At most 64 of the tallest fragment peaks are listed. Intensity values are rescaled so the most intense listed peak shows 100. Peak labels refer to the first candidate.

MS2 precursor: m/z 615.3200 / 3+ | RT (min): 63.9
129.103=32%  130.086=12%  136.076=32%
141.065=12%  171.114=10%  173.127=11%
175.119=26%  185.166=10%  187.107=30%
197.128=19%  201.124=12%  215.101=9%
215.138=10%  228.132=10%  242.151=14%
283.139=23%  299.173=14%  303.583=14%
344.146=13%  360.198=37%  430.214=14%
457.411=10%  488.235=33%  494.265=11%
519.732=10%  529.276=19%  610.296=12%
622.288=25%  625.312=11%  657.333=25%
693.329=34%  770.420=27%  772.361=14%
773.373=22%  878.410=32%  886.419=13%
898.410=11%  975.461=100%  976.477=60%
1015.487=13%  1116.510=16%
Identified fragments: 129.10 = a2, 171.11 = internal AV, 175.12 = y1, 197.13 = internal VP, 228.13 = internal VQ, 242.15 = internal QL, 283.14 = internal PGQ, 299.17 = internal AVQ, 360.20 = y3, 430.21 = b5, 488.24 = y9++, 529.28 = b6, 622.29 = y5, 657.33 = b7, 693.33 = y6, 770.42 = b8, 878.41 = y8, 975.46 = y9
Candidate: VGMAAVQLVPGQAFDGQR
Reliability: 99%
Other contenders: n/a
Chemical formula: C80H130N24O24S
Calculated monoisotopic mass: 1842.9411 Da
Matched intensity: 58%
Bond coverage: 10 of 17
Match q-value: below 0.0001
Stretches of unproven order: V1-A5, G11-Q12, F14-D15, G16-Q17

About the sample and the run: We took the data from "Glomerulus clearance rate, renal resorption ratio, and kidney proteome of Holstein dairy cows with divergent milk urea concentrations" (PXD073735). The sample was obtained from Bos taurus. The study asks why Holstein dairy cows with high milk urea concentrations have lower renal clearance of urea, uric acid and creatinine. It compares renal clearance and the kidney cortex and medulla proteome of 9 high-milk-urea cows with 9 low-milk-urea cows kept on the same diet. Conditions of this sample: strain: German Holstein; material: kidney cortex and medulla; medium: total mixed ration, 15% crude protein. Enzymatic digestion was performed using trypsin. Measurements were performed with Q Exactive HF as the instrument.